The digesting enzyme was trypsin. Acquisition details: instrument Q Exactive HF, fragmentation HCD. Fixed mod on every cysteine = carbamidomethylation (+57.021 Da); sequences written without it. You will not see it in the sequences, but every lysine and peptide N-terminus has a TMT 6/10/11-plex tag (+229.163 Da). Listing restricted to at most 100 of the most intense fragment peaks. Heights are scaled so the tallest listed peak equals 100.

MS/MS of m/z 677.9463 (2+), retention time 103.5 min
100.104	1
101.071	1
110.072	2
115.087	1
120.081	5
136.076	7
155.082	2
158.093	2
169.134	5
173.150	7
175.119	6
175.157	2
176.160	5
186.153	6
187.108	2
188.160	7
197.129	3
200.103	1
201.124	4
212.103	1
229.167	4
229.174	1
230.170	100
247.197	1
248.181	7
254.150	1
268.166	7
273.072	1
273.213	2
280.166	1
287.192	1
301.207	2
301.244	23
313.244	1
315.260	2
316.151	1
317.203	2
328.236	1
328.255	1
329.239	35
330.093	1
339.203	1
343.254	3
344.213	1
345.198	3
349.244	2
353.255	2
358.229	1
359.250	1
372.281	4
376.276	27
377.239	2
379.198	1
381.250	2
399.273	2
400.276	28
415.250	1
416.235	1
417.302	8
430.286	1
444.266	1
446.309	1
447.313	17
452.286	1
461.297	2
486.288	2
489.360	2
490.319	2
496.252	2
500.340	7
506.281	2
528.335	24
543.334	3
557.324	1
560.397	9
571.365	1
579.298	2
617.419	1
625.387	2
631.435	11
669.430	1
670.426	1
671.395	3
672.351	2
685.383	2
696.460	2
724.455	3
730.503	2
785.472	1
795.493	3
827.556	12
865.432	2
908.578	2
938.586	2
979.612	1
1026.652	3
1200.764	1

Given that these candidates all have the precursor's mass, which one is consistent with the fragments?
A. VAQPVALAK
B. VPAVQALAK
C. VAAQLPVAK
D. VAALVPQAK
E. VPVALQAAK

VAQPVALAK, option A.

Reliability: very strong
Peak assignments:
376.28: y1
447.31: y2
560.40: y3
631.44: y4
730.50: y5
827.56: y6
1026.65: y8
329.24: b1
400.28: b2
528.34: b3
625.39: b4
724.46: b5
795.49: b6
908.58: b7
979.61: b8
359.25: y1-NH3
430.29: y2-NH3
938.59: y7-NH3
301.24: a1
372.28: a2
500.34: a3
696.46: a5
669.43: p-NH3++
169.13: int PV-CO
197.13: int PV
200.10: int AQ
268.17: int PVA
381.25: int PVAL
452.29: int PVALA
101.07: Imm-Q
230.17: cleaved tag